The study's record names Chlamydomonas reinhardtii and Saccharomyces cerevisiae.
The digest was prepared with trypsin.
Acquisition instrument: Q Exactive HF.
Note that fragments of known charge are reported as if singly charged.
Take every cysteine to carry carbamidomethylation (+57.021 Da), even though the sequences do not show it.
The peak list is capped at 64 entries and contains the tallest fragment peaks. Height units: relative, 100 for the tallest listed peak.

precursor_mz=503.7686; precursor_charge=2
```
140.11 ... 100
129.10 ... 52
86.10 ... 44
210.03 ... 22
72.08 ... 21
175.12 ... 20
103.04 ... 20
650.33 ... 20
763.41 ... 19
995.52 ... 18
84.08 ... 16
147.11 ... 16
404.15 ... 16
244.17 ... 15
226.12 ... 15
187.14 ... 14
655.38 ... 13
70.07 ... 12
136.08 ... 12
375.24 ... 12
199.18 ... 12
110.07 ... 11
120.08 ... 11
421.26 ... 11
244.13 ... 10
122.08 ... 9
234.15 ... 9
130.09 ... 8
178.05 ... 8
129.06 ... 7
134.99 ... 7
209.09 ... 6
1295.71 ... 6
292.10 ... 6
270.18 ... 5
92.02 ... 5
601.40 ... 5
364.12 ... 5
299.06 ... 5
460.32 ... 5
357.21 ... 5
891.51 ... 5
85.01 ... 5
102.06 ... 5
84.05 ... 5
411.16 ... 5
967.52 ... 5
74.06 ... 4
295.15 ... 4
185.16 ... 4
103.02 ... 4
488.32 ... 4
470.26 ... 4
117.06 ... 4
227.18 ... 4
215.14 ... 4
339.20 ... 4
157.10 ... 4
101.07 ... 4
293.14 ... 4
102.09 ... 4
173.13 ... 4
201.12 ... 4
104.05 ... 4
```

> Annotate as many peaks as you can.
175.12 is y1 +R | 421.26 is y3 +FV | 650.33 is y5 +ND | 763.41 is y6 +I | 891.51 is y7 +K | 244.13 is b2 +DK | 357.21 is b3 +I | 226.12 is b2-H2O | 339.20 is b3-H2O | 72.08 is imm V | 84.08 is imm K-NH3 | 86.10 is imm L/I | 120.08 is imm F

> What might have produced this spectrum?
DKINDFVR (99%)

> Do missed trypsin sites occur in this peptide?
1 altogether: after K2.